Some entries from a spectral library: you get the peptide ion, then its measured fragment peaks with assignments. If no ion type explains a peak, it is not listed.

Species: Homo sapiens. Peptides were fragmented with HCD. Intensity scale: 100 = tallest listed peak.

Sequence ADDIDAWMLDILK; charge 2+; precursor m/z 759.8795
(104.05,3) "immonium M"
(129.10,6) "y1-H2O"
(130.09,8) "y1-NH3"
(147.11,13) "y1"
(159.08,12) "a2"
(159.09,10) "immonium W"
(187.07,33) "b2"
(201.12,30) "int. DI-CO"
(229.12,12) "int. DI"
(231.06,8) "int. DD"
(258.12,5) "int. AW"
(260.20,11) "y2"
(302.10,100) "b3"
(342.20,6) "int. LDI"
(344.15,12) "int. DDI"
(360.16,10) "int. MLD"
(373.28,12) "y3"
(387.19,15) "a4"
(415.18,10) "b4"
(459.17,3) "int. DDID"
(473.24,5) "int. MLDI"
(488.31,15) "y4"
(504.19,9) "int. DAWM"
(512.20,6) "b5-H2O"
(530.21,7) "b5"
(546.24,7) "int. WMLD"
(601.25,3) "b6"
(601.39,20) "y5"
(732.43,27) "y6"
(918.51,36) "y7"
(989.55,24) "y8"
(1104.58,55) "y9"
(1217.66,6) "y10"
(1332.69,5) "y11"
Est. probability: 99%